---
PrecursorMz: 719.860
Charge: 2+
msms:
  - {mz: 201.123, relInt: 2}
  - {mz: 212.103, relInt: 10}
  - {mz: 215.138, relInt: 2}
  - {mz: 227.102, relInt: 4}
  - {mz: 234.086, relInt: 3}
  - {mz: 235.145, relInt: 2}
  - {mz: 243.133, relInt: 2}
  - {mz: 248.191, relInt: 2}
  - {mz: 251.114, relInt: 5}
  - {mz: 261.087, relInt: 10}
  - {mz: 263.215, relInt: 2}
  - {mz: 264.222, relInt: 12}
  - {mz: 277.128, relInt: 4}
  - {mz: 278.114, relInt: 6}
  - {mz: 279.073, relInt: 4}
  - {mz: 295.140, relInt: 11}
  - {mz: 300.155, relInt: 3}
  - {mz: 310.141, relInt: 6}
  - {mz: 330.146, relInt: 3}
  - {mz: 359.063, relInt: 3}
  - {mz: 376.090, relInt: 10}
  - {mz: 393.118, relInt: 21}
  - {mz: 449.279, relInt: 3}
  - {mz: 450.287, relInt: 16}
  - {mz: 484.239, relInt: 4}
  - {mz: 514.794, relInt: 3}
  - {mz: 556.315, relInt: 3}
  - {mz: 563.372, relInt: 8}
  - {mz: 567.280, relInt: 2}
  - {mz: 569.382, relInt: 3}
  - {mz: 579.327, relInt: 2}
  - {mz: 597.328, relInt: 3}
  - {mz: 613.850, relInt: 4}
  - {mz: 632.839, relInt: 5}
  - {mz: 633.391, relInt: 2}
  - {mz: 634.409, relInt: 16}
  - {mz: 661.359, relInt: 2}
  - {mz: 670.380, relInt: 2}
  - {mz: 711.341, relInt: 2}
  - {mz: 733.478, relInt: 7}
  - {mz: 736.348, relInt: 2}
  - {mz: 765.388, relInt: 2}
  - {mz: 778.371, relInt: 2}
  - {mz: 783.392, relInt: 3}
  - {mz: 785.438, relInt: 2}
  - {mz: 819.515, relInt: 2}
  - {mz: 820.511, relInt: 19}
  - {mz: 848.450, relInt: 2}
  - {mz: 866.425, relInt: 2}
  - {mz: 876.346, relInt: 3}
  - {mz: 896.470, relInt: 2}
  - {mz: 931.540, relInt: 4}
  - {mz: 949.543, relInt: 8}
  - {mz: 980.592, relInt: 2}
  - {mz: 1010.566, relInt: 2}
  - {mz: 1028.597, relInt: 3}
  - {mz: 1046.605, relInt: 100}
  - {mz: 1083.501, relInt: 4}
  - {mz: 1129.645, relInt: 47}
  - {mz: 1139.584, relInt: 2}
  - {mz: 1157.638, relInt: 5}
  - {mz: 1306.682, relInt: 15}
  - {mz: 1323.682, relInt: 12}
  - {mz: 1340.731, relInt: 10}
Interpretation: NPT[+79.9663]PESVAIGELK[+4.0251]
Estimated probability: 0.99
Runners-up: none found
Modified residues: phosphorylation on T3 and a SILAC label on K13
Formula: C59H96[2H]4N15O24P
Calculated mass: 1437.7054 Da
Matched intensity: 68%
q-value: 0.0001
Protein's organism: Homo sapiens
Residues the ladder does not order: N1-P2, P4-E5, G10-E11, L12-K13
Explained peaks: 264.22 -> y2, 450.29 -> y4, 563.37 -> y5, 634.41 -> y6, 733.48 -> y7, 820.51 -> y8, 1046.61 -> y10, 212.10 -> b2, 393.12 -> b3, 876.35 -> b8, 931.54 -> y9-H2O, 1028.60 -> y10-H2O, 1129.65 -> y11-H3PO4, 613.85 -> y12-H3PO4++, 295.14 -> b3-H3PO4, 376.09 -> b3-NH3, 778.37 -> b8-H3PO4, 711.34 -> prec-NH3++, 215.14 -> internal EL-CO, 227.10 -> internal PE, 243.13 -> internal EL, 279.07 -> internal PT[+79.9663], 300.16 -> internal IGE, 484.24 -> internal PESVA, 597.33 -> internal PESVAI

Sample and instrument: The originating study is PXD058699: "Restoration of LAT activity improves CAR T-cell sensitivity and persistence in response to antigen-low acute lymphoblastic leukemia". Sample: Homo sapiens. The protease used was trypsin. Mass spectrometer: Q Exactive HF-X. Multiply charged fragments may be listed at their singly charged m/z, since the data were charge-deconvoluted.